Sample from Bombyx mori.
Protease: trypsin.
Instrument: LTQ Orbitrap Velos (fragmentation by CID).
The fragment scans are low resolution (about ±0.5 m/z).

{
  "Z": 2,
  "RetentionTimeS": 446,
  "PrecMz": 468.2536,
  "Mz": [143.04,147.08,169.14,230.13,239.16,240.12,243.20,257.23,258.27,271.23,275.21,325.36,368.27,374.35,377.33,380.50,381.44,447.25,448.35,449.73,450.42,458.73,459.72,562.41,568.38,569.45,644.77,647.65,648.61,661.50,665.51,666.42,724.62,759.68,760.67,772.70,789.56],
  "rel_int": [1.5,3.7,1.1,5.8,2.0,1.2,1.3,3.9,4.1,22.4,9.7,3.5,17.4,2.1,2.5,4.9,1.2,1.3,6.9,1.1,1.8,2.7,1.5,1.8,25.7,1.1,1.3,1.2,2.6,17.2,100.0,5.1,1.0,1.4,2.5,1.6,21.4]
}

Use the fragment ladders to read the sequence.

The precursor m/z of 468.2536 at charge 2+ translates to a neutral mass of 934.493 Da.

From the C-terminus, the y series, with water plus one proton (19.018) as its origin:
y1 147.08: +128.06 = K/Q
y2 275.21: +128.13 = K/Q
y3 374.35: +99.14 = V
y5 568.38: +194.03 = a gap that fits G + H, or P + P (order open)
y6 665.51: +97.13 = P
How far from the last y ion to MH+? 269.99 = a gap that fits N + R (order open)

b ions read from the N-terminal end; the starting point is a proton (1.007):
b? 271.23: +270.22 = a gap that fits N + R (order open)
b? 368.27: +97.04 = P
b? 562.41: +194.14 = a gap that fits G + H, or P + P (order open)
b? 661.50: +99.09 = V
b? 789.56: +128.06 = K/Q
Taking water and the last b ion from MH+ leaves 127.93 = K/Q

These steps get as far as [270.22 Da]P[194.14 Da]V(K/Q)(K/Q), leaving the gaps open.

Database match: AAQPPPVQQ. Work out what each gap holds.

270.22: AAQ, 270.133 by calculation
194.14: PP, 194.106 by calculation
Total: 934.487 Da calculated, 934.493 Da from the precursor.

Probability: 99%
Peak annotations: 147.08 = y1, 275.21 = y2, 374.35 = y3, 568.38 = y5, 665.51 = y6, 271.23 = b3, 368.27 = b4, 562.41 = b6, 661.50 = b7, 789.56 = b8, 257.23 = y2-18, 258.27 = y2-17, 448.35 = b5-17, 569.45 = y5 isotope, 666.42 = y6 isotope